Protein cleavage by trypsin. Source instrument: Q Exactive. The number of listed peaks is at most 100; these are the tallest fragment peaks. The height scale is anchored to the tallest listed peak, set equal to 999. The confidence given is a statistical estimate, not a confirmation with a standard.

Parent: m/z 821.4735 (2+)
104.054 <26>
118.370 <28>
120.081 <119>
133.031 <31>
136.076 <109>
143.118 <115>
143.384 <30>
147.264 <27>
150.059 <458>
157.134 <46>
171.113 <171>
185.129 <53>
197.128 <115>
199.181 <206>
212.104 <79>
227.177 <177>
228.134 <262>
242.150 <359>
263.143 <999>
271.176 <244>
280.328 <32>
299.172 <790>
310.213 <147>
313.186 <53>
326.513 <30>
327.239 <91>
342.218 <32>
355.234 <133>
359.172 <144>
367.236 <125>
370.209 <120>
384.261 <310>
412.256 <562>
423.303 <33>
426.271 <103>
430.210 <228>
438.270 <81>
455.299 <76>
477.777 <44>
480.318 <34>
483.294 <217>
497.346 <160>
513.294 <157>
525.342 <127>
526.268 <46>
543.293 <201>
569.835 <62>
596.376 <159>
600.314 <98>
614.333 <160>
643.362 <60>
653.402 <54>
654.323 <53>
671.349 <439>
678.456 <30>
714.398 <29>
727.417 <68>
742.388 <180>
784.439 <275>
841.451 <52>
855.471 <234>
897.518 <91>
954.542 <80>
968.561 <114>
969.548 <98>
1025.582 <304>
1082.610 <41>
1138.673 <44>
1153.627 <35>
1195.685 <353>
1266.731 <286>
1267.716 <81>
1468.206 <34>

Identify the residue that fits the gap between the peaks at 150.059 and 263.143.
The two peaks differ by 113.084; this matches leucine or isoleucine (L/I), residue mass 113.084.

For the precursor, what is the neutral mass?
1640.932 Da, found by subtracting 1.00728 from the m/z and multiplying the difference by 2.

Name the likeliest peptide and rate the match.
GIGAIIAPNFALGAILM
Confidence in the match: 0.99

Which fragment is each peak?
263.14 y(2)
299.17 b(4)
412.26 b(5)
150.06 y(1)
242.15 int. IGA
1195.69 b(13)
384.26 a(5)
1025.58 b(11)
1266.73 b(14)
228.13 b(3)
271.18 a(4)
430.21 int. APNF
199.18 int. II-CO
543.29 int. PNFAL
227.18 int. II
171.11 b(2)
497.35 a(6)
596.38 b(7)
359.17 int. PNF
355.23 int. IGAI
525.34 b(6)
120.08 immonium F
143.12 a(2)
600.31 int. PNFALG
954.54 b(10)
212.10 int. PN
313.19 int. ALGA
185.13 int. AI
157.13 int. AI-CO
1138.67 b(12)
104.05 immonium M

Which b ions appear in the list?
b2, b3, b4, b5, b6, b7, b10, b11, b12, b13 and b14.

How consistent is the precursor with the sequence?
theoretical_mz=821.4735; error=0.0 ppm.

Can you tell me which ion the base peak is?
m/z 263.143 represents y(2), namely the last 2 residues (LM), charge 1+.